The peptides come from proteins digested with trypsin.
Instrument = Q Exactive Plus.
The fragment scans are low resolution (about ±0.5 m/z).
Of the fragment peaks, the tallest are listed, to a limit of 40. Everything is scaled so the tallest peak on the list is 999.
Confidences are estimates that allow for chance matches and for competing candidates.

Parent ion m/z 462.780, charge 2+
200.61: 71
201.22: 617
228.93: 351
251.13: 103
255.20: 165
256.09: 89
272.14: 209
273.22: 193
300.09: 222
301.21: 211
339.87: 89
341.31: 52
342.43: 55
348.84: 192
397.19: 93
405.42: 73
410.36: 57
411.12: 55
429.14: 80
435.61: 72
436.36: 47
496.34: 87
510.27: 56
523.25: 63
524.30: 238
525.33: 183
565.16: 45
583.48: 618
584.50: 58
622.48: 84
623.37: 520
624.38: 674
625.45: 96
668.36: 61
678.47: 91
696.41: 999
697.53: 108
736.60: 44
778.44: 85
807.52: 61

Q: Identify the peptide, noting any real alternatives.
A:
  DILSVIHK (prob. 99%)

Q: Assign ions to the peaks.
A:
  201.22 a2
  228.93 b2
  339.87 y6-H2O²⁺
  348.84 y6²⁺
  397.19 y3
  405.42 y7²⁺
  429.14 b4
  496.34 y4
  510.27 b5-H2O
  583.48 y5
  584.50 y5 iso1
  623.37 b6-H2O
  678.47 y6-H2O
  696.41 y6
  697.53 y6 iso1
  778.44 b7

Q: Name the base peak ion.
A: You are looking at y6 at m/z 696.41, which corresponds to the last 6 residues (LSVIHK), charge 1+.

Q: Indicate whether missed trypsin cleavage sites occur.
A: None.

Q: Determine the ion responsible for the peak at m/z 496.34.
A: The peak at m/z 496.34 comes from y4, that is, the last 4 residues (VIHK), charge 1+.